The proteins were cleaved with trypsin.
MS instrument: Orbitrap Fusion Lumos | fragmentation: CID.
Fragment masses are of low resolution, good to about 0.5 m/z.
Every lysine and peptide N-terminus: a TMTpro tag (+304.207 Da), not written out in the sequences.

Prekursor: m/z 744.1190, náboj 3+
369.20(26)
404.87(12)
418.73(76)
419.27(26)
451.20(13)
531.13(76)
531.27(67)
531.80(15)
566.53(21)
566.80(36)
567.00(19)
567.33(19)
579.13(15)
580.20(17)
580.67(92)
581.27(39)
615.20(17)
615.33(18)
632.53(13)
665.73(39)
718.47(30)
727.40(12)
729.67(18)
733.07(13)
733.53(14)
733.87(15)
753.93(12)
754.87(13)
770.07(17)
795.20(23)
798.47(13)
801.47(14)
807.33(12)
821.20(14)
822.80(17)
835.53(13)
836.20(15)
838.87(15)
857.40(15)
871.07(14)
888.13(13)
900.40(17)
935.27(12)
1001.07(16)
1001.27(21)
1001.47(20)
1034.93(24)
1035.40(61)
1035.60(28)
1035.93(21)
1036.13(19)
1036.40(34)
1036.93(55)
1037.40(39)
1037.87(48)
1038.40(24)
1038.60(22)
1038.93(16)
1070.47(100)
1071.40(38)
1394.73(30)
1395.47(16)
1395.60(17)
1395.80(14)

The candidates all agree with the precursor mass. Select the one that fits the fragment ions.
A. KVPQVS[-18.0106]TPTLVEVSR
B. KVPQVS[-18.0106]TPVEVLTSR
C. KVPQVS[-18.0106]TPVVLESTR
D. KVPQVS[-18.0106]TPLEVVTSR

Choice A, KVPQVS[-18.0106]TPTLVEVSR.

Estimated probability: 0.90
Peak assignments: 369.20 is b1 2+; 418.73 is b2 2+; 451.20 is y8 2+; 531.13 is b4 2+; 580.67 is b5 2+; 615.33 is b6 2+; 665.73 is b7 2+; 871.07 is b11 2+; 900.40 is y8; 1001.47 is y9; 1070.47 is y10; 1071.40 is y10 M+1; 1394.73 is y13